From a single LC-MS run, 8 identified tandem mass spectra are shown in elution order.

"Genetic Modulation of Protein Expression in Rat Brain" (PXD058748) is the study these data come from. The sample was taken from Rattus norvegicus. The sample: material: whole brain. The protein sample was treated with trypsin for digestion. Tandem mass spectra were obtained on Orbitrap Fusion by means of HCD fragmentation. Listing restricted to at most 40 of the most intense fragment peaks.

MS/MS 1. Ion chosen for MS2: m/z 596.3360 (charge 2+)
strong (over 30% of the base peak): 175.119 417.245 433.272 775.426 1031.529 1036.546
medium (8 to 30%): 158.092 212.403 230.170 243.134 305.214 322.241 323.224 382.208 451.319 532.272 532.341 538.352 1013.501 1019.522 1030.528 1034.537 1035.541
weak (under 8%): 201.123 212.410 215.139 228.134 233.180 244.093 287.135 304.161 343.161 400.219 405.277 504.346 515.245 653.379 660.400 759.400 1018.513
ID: [+304.2071]-QVQDLER - fairly high, 90%
Monoisotopic mass: 1190.6580 Da
From protein: UPF2, regulator of nonsense mediated mRNA decay (Upf2, A0ABK0L3P4)
Location: 1005-1011
Labelled peaks:
- 158.092: y1-NH3
- 175.119: y1
- 215.139: int LE-CO
- 228.134: int VQ
- 243.134: int LE
- 244.093: int QD
- 287.135: y2-NH3
- 304.161: y2
- 305.214: cleaved tag
- 343.161: int VQD
- 400.219: y3-NH3
- 405.277: a1
- 417.245: y3
- 433.272: b1
- 504.346: a2
- 515.245: y4-NH3
- 532.272: y4
- 532.341: b2
- 660.400: b3
- 759.400: y6
- 775.426: b4

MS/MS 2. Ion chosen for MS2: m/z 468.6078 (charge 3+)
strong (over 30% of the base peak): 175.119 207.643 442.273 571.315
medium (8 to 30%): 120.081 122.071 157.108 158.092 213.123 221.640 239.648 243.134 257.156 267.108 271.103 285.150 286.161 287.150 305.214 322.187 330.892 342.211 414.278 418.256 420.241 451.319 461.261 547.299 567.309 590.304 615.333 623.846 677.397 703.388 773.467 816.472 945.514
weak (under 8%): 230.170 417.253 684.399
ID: [+304.2071]-HELIEFRR - high, 98%
Monoisotopic mass: 1402.8006 Da
From protein: Clathrin heavy chain 1 (Cltc, P11442)
Location: 1502-1509
Labelled peaks:
- 120.081: F immonium
- 157.108: y1-H2O
- 158.092: y1-NH3
- 175.119: y1
- 221.640: b1++
- 239.648: y3++
- 243.134: int EL
- 286.161: b2++
- 305.214: cleaved tag
- 414.278: a1
- 417.253: y6++
- 442.273: b1
- 461.261: y3-NH3
- 571.315: b2
- 590.304: y4-NH3
- 684.399: b3
- 703.388: y5-NH3
- 816.472: y6-NH3
- 945.514: y7-NH3

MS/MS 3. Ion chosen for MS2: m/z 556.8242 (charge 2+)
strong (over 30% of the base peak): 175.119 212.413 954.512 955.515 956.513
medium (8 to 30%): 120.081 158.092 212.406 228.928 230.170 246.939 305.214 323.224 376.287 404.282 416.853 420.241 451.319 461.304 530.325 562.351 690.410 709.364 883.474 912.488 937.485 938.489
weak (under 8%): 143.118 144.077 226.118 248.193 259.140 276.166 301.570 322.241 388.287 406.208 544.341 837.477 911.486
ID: [+304.2071]-VGTQFTR - fairly high, 95%
Monoisotopic mass: 1111.6310 Da
From protein: Broad substrate specificity ATP-binding cassette transporter ABCG2 (Abcg2, Q80W57)
Location: 177-183
Labelled peaks:
- 120.081: F immonium
- 158.092: y1-NH3
- 175.119: y1
- 259.140: y2-NH3
- 276.166: y2
- 305.214: cleaved tag
- 376.287: a1
- 404.282: b1
- 406.208: y3-NH3
- 461.304: b2
- 544.341: b3-H2O
- 562.351: b3
- 690.410: b4
- 709.364: y6
- 837.477: b5

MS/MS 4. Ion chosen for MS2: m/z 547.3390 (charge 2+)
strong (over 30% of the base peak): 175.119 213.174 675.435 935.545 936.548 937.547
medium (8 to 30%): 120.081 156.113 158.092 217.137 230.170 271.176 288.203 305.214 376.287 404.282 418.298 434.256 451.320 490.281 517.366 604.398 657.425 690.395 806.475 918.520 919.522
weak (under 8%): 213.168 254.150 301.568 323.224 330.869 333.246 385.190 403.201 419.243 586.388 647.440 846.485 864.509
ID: [+304.2071]-VLSAMIR - fairly high, 90%
Monoisotopic mass: 1092.6650 Da
From protein: 5-hydroxymethyl-dUMP N-hydrolase (Dnph1, O35820)
Location: 115-121
Labelled peaks:
- 158.092: y1-NH3
- 175.119: y1
- 271.176: y2-NH3
- 288.203: y2
- 305.214: cleaved tag
- 376.287: a1
- 403.201: int LSAM
- 404.282: b1
- 419.243: y3
- 490.281: y4
- 517.366: b2
- 586.388: b3-H2O
- 604.398: b3
- 647.440: a4
- 657.425: b4-H2O
- 675.435: b4
- 690.395: y6
- 806.475: b5

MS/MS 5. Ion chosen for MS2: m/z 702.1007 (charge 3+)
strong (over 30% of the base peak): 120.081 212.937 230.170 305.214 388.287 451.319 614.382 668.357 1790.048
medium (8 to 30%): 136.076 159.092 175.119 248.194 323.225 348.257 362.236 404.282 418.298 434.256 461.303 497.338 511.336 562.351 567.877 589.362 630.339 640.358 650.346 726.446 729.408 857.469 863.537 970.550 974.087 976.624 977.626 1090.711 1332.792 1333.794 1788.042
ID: [+304.2071]-GVQK[+304.2071]ILQDYK[+304.2071] - high, 99%
Monoisotopic mass: 2103.2874 Da
Labelled peaks:
- 136.076: Y immonium
- 305.214: cleaved tag
- 362.236: b1
- 451.319: y1
- 461.303: b2
- 511.336: b4++
- 567.877: b5++
- 589.362: b3
- 614.382: y2
- 729.408: y3
- 857.469: y4
- 970.550: y5

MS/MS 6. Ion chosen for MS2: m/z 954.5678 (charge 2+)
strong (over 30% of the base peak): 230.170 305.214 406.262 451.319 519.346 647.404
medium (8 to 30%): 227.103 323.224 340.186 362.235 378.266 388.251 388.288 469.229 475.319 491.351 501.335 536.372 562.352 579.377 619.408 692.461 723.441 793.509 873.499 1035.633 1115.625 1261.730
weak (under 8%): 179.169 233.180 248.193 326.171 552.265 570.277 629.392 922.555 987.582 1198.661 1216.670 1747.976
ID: [+304.2071]-TLQPELETLQK[+304.2071] - high, 99%
Monoisotopic mass: 1907.1225 Da
From protein: Golgin B1 (Golgb1, G3V6A8)
Location: 1367-1377
Labelled peaks:
- 227.103: int PE
- 305.214: cleaved tag
- 340.186: int PEL
- 378.266: a1
- 406.262: b1
- 451.319: y1
- 469.229: int PELE
- 491.351: a2
- 501.335: b2-H2O
- 519.346: b2
- 562.352: y2-NH3
- 570.277: int PELET
- 579.377: y2
- 619.408: a3
- 629.392: b3-H2O
- 647.404: b3
- 692.461: y3
- 793.509: y4
- 873.499: b5
- 922.555: y5
- 1035.633: y6
- 1115.625: b7
- 1198.661: b8-H2O
- 1216.670: b8
- 1261.730: y8

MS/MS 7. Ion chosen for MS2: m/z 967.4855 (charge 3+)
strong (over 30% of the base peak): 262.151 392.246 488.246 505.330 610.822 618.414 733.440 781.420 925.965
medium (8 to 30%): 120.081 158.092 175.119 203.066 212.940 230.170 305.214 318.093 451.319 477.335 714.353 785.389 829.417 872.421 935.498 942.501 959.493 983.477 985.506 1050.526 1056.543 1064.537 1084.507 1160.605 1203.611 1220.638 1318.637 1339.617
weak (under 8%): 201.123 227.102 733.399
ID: [+304.2071]-SLLDSDDSSDLLDFALSASRPESR - fairly high, 90%
Monoisotopic mass: 2899.4372 Da
From protein: AT hook, DNA binding motif, containing 1 (Ahdc1, D4A5R3)
Location: 837-860
Labelled peaks:
- 120.081: F immonium
- 158.092: y1-NH3
- 175.119: y1
- 201.123: int LS
- 203.066: int DS
- 227.102: int PE
- 262.151: y2
- 305.214: cleaved tag
- 318.093: int DSD
- 392.246: b1
- 477.335: a2
- 488.246: y4
- 505.330: b2
- 610.822: y11++
- 618.414: b3
- 714.353: y6-NH3
- 733.440: b4
- 781.420: y14++
- 785.389: y7-NH3
- 872.421: y8-NH3
- 925.965: y17++
- 935.498: b6
- 983.477: y18++
- 985.506: y9-NH3
- 1050.526: b7
- 1056.543: y10-NH3
- 1084.507: y20++
- 1203.611: y11-NH3
- 1220.638: y11
- 1318.637: y12-NH3
- 1339.617: b10

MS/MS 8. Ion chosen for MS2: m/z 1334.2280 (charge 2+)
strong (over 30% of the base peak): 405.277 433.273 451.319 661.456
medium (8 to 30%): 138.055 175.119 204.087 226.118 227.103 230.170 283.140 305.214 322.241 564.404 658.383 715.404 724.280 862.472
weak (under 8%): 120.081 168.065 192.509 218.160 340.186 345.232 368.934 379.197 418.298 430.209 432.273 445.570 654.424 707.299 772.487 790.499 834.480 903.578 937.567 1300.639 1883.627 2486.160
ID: [+304.2071]-QPQGFPEILTAEDFEPLK[+304.2071] - high, 99%
Monoisotopic mass: 2666.4453 Da
From protein: Myocardin related transcription factor B (Mrtfb, A0A8I6A614)
Location: 8-25
Labelled peaks:
- 120.081: F immonium
- 226.118: int PQ
- 227.103: int PE
- 283.140: int PQG
- 305.214: cleaved tag
- 340.186: int PEI
- 405.277: a1
- 430.209: int PQGF
- 433.273: b1
- 451.319: y1
- 564.404: y2
- 658.383: b3
- 661.456: y3
- 715.404: b4
- 772.487: y4-H2O
- 790.499: y4
- 834.480: a5
- 862.472: b5
- 937.567: y5